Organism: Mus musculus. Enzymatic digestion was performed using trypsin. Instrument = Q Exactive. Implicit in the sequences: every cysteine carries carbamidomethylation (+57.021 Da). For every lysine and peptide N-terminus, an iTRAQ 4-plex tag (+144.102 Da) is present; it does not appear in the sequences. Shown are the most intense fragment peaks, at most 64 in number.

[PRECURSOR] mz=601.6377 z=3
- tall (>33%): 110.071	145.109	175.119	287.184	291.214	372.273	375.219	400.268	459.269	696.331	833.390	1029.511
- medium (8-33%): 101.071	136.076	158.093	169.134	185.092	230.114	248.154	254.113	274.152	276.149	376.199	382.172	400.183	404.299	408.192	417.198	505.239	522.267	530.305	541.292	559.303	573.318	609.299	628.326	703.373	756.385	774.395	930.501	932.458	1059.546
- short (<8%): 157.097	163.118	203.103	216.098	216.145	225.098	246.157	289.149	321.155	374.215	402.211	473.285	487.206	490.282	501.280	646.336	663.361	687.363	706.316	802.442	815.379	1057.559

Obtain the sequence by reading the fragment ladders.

The precursor, m/z 601.6377 with charge state 3+, has neutral mass 1801.891 Da.

y-ion series, C-terminus onward, starting at 19.018 (water plus a proton):
y1 175.119: +156.101 = R
y? 522.267: +347.148 = a gap, left open
y? 609.299: +87.032 = S
y? 696.331: +87.032 = S
y? 833.390: +137.059 = H
y? 932.458: +99.068 = V
y? 1029.511: +97.053 = P
Delta mass, final y ion to intact peptide (MH+): 773.39 = a gap, left open

b-ion series, N-terminus onward, starting at 1.007 (a proton):
b1 276.149: +275.142 = M with the terminal +144.10
b2 375.219: +99.070 = V
b4 559.303: +184.084 = a gap, perhaps P + S
b5 646.336: +87.033 = S
b6 774.395: +128.059 = Q

Sequence with mass gaps: MV<gap 184.084>SQPVHSS<gap 347.148>R.

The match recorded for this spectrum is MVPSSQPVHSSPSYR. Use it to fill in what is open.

PS accounts for the 184.084 gap (calc. 184.085).
PSY accounts for the 347.148 gap (calc. 347.148).
Peptide mass: 1801.890 Da (calculated).

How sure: 99%
Marked peaks:
175.119: y1
522.267: y4
609.299: y5
696.331: y6
833.390: y7
417.198: y7²⁺
932.458: y8
1029.511: y9
276.149: b1
375.219: b2
559.303: b4
646.336: b5
774.395: b6
158.093: y1-NH3
321.155: y2-NH3
408.192: y3-NH3
505.239: y4-NH3
815.379: y7-H2O
541.292: b4-H2O
628.326: b5-H2O
756.385: b6-H2O
248.154: a1
157.097: int PS-CO
185.092: int PS
216.098: int SQ
225.098: int HS
400.183: int PSSQ
101.071: Q immonium
110.071: H immonium
136.076: Y immonium
145.109: whole tag